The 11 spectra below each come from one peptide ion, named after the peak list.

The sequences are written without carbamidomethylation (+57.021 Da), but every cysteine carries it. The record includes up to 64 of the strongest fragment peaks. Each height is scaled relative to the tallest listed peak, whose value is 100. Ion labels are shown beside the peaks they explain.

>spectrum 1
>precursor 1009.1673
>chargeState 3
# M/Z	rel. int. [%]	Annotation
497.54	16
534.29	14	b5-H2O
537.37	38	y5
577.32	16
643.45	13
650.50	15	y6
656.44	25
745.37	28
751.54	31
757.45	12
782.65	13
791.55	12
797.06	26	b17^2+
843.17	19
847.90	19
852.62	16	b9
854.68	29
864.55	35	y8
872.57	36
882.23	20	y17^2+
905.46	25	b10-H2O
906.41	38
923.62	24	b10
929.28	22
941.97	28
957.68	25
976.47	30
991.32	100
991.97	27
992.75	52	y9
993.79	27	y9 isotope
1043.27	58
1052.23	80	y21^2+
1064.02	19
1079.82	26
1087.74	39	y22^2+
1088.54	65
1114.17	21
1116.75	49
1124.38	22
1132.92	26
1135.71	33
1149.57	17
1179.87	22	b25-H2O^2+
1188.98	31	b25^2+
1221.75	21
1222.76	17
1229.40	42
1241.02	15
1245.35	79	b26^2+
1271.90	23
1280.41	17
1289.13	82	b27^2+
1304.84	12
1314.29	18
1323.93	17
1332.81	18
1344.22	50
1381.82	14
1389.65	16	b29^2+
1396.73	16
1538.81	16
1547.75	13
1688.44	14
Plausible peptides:
  SM[Oxidation]SETGTAAAPGVSSELLSVAAQTLLSSDTK (0.90)
Calculated monoisotopic mass: 3024.4809 Da
Precursor mass error: -0.3 ppm
Explained intensity: 35%
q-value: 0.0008

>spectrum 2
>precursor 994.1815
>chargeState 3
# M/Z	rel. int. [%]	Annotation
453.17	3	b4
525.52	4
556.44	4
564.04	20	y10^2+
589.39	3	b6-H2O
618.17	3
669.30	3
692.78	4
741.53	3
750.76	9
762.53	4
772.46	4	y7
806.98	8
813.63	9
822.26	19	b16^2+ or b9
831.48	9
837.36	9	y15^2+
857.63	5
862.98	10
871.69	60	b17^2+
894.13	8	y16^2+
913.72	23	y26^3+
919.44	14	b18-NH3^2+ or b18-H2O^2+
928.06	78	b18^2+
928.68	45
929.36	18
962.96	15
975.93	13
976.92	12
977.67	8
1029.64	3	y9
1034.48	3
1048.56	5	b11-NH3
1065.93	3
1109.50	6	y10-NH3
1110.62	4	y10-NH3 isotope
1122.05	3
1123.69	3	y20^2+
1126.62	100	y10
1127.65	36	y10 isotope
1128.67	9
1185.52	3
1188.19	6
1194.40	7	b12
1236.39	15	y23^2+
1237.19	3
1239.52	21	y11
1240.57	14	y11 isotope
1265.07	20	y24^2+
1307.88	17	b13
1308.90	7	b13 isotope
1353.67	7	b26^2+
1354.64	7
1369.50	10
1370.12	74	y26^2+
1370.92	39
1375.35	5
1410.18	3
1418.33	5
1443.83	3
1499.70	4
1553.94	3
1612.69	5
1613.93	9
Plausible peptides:
  NKPLGPAGSENEIPTHVLPPCANLQAQK (0.90)
Calculated monoisotopic mass: 2979.5236 Da
Precursor mass error: -0.3 ppm
Explained intensity: 65%
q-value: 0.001

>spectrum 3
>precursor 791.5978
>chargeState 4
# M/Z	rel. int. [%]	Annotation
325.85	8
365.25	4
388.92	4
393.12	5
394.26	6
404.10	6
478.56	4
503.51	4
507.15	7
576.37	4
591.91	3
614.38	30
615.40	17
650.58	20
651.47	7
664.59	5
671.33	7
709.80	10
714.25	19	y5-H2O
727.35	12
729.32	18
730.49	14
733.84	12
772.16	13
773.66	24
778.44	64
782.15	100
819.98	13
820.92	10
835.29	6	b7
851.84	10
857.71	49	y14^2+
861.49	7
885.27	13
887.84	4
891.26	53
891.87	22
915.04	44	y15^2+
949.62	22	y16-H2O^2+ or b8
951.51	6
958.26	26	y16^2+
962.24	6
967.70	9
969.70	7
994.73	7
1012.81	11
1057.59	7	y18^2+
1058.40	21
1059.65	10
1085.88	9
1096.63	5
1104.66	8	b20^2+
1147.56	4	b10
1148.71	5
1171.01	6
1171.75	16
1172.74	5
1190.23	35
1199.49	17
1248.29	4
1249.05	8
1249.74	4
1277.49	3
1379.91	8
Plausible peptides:
  [Acetyl]-MDNMSITNTPTSNDACLSIVHSLM[Oxidation]CHR (0.90)
Calculated monoisotopic mass: 3162.3661 Da
Precursor mass error: -1.3 ppm
Explained intensity: 20%
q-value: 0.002

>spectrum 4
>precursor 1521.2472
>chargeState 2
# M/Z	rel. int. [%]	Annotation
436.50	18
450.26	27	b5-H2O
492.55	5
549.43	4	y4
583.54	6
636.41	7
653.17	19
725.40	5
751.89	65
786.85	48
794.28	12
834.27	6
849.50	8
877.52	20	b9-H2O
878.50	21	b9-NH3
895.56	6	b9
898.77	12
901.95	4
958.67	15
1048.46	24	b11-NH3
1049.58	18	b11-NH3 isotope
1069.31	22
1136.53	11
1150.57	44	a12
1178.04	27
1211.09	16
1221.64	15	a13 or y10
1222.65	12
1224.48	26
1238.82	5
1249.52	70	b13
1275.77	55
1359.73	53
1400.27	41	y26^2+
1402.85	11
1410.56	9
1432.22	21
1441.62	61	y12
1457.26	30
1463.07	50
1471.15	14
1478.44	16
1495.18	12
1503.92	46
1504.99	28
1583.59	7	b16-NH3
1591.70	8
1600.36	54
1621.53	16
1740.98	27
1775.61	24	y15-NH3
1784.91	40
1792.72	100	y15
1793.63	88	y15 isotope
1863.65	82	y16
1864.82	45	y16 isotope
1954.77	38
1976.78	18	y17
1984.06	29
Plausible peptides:
  ELPAGINSIVAIASYTGYNQEDSVIM[Oxidation]NR (0.90)
Calculated monoisotopic mass: 3040.4812 Da
Precursor mass error: -0.4 ppm
Explained intensity: 44%
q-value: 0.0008

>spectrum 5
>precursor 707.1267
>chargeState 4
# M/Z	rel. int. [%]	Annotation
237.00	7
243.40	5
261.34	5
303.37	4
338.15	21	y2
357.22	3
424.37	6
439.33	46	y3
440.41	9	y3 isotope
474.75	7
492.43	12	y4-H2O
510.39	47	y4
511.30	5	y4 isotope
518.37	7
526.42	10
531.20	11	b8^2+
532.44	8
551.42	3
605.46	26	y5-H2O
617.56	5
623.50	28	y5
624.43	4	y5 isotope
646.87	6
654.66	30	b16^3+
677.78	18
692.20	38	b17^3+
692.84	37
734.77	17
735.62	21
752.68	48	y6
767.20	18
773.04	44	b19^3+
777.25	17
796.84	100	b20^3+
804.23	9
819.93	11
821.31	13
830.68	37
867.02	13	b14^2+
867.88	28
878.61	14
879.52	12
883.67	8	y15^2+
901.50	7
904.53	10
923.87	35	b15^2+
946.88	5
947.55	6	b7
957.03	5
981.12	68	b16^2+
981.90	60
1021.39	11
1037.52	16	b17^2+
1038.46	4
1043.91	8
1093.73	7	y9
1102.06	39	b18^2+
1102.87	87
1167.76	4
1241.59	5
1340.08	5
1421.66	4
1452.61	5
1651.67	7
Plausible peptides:
  QLREYQELM[Oxidation]NVKLALDIEIATYR (0.99)
Calculated monoisotopic mass: 2824.4793 Da
Precursor mass error: -0.6 ppm
Explained intensity: 54%
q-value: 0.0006

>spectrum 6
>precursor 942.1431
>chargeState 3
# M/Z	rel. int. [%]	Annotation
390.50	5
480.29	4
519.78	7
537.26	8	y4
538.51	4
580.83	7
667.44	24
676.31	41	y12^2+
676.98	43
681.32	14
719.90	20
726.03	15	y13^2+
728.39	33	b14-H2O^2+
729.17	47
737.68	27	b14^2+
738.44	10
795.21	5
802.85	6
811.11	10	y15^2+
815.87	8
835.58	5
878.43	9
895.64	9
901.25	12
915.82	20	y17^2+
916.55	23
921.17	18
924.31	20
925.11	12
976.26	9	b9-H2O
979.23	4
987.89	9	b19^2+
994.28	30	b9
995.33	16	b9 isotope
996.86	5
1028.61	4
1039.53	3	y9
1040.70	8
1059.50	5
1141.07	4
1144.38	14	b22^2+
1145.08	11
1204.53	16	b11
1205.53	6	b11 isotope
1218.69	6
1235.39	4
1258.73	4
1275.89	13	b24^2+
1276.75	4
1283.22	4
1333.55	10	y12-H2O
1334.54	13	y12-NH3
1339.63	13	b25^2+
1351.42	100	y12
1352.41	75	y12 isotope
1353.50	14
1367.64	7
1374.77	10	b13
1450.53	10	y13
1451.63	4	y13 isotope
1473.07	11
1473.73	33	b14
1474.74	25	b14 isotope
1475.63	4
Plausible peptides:
  IHDSLNNSLPIGLVPTNSTNTVM[Oxidation]DQK (0.90)
Calculated monoisotopic mass: 2823.4073 Da
Precursor mass error: +0.1 ppm
Explained intensity: 58%
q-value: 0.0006

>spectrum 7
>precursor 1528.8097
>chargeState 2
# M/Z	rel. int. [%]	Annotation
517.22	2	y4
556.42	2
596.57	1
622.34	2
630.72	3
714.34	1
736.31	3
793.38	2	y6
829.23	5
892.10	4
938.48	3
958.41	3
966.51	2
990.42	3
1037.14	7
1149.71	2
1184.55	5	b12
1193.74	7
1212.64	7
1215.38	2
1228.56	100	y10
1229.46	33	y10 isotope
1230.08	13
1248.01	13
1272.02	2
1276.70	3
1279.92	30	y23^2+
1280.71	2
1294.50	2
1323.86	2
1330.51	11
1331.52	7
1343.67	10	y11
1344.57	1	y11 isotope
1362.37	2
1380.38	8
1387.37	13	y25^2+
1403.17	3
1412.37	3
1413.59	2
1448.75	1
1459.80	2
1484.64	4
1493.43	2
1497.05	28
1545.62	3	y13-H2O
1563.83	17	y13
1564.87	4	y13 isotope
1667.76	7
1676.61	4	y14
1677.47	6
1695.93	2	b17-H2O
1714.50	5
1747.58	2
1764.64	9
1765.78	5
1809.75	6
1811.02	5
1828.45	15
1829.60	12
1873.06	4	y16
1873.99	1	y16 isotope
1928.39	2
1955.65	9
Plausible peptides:
  GLLSQPGPSSLM[Oxidation]PVLGYDPPQLYLTQLR (0.90)
Calculated monoisotopic mass: 3055.6052 Da
Precursor mass error: -0.1 ppm
Explained intensity: 48%
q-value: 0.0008

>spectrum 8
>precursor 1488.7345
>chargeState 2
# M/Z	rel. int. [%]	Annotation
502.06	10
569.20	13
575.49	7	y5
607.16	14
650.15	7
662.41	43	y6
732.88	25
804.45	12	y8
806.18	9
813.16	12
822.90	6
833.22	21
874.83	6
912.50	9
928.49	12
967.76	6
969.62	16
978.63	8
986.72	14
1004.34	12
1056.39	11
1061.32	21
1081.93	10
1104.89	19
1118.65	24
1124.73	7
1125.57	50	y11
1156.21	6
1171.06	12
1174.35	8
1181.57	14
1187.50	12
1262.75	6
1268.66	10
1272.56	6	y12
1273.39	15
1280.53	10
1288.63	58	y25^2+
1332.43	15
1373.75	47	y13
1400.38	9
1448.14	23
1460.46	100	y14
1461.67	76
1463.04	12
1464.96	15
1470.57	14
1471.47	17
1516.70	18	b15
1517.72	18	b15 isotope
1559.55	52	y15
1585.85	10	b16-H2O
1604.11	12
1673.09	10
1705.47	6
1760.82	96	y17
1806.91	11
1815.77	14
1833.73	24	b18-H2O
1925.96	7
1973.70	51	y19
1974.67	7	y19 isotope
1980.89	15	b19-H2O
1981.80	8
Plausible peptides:
  LVSTFGVGLENVSNVSTM[Oxidation]FSSAASESLAR (0.90)
Calculated monoisotopic mass: 2975.4546 Da
Precursor mass error: -0.1 ppm
Explained intensity: 49%
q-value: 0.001

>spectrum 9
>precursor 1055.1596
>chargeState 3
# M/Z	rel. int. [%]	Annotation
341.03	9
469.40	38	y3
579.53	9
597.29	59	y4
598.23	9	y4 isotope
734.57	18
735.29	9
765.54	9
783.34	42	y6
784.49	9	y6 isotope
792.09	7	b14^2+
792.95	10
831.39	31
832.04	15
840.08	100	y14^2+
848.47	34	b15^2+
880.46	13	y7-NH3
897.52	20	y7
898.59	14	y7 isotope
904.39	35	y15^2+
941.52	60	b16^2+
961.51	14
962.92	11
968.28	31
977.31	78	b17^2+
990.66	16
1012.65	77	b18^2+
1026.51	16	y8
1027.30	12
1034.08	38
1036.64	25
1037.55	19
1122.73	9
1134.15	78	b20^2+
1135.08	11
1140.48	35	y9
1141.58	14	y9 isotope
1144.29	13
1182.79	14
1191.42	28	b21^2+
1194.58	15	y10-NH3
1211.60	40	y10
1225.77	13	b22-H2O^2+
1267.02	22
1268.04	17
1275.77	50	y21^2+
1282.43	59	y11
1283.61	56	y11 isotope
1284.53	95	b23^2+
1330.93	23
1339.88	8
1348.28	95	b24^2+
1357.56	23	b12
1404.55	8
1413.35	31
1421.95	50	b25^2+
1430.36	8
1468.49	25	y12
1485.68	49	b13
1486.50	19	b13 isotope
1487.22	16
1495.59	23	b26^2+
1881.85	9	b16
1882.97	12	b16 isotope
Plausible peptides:
  GLESQVLDKEEEQPLWAANENSVQM[Oxidation]M[Oxidation]R (0.99)
Calculated monoisotopic mass: 3162.4598 Da
Precursor mass error: -0.9 ppm
Explained intensity: 75%
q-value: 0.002

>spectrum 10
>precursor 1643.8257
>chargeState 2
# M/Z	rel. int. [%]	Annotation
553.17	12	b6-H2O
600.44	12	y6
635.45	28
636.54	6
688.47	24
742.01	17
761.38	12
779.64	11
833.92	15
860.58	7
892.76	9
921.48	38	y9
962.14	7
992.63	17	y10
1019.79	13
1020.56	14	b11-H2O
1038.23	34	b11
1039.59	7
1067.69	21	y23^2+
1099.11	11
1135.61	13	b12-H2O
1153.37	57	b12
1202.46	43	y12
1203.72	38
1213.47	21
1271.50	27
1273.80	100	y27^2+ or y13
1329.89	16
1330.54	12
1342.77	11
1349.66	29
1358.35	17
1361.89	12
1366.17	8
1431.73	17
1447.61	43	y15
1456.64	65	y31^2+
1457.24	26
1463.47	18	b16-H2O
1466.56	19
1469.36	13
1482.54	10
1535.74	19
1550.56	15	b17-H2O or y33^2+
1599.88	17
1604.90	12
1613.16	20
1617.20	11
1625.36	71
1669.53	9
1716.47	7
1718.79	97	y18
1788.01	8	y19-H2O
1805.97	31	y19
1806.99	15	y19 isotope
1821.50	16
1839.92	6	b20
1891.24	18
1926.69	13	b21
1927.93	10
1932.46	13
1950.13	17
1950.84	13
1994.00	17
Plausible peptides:
  VSTSPVGLPSIDPSGSSPSSSSAPLASFSGIPGTR (0.90)
Calculated monoisotopic mass: 3285.6365 Da
Precursor mass error: +0.1 ppm
Explained intensity: 48%
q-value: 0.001

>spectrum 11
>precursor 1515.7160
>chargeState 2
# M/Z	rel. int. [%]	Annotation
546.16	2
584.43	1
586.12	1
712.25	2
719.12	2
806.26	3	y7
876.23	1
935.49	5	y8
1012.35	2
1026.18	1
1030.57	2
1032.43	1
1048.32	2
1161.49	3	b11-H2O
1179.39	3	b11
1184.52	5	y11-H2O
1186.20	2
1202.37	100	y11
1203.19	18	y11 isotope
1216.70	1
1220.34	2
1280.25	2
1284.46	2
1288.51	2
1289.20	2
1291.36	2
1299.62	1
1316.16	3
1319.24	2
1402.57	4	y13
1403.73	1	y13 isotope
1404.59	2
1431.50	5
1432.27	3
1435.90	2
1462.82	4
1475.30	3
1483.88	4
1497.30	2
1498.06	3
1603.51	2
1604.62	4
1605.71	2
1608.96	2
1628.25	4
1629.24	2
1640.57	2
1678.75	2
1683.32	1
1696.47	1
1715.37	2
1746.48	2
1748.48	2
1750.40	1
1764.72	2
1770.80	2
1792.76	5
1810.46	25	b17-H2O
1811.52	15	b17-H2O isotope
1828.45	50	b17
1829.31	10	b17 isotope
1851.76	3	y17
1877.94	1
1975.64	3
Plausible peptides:
  AAVVLCM[Oxidation]DVGFTM[Oxidation]SNSIPGIESPFEQAK (0.90)
Calculated monoisotopic mass: 3029.4184 Da
Precursor mass error: -0.3 ppm
Explained intensity: 70%
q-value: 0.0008

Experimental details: Species sampled: Homo sapiens. Digestion was done with trypsin. Fragments were measured at unit resolution, so match them within 0.5 m/z.